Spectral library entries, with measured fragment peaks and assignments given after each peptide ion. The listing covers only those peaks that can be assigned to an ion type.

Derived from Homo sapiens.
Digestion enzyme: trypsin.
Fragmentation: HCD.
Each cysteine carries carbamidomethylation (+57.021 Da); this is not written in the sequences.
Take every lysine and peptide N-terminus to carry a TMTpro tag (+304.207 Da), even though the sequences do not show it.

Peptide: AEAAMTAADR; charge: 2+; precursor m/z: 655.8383
112.087 | 7.3 R-17 immonium; 158.092 | 9.7 y1-17
175.119 | 100.0 y1; 273.119 | 10.4 y2-17
305.216 | 4.8 tag ion; 344.157 | 7.3 y3-17
348.259 | 5.9 a1; 361.183 | 4.8 y3
376.252 | 12.2 b1; 432.221 | 7.4 y4
505.295 | 10.9 b2; 576.333 | 13.8 b3
647.368 | 36.1 b4; 664.307 | 5.1 y6
735.345 | 6.1 y7; 778.408 | 13.2 b5
806.381 | 32.2 y8; 861.443 | 6.2 b6-18
879.460 | 6.5 b6; 935.421 | 10.9 y9
950.493 | 5.8 b7
Confidence: firm

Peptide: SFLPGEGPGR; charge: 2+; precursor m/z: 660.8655
112.087 | 10.9 R-17 immonium; 155.081 | 12.5 internal PG
175.119 | 22.7 y1; 284.124 | 8.7 internal PGE
312.167 | 15.8 y3-17; 329.193 | 13.2 y3
341.145 | 11.8 internal PGEG; 369.188 | 20.3 y4-17
386.215 | 100.0 y4; 392.248 | 22.1 b1
511.320 | 8.3 a2; 539.316 | 40.2 b2
624.405 | 18.2 a3; 652.303 | 42.4 y7-17
652.400 | 55.4 b3; 669.330 | 54.2 y7
782.415 | 16.3 y8; 806.475 | 8.2 b5
929.482 | 17.4 y9; 935.516 | 17.0 b6
992.544 | 8.9 b7
Confidence: firm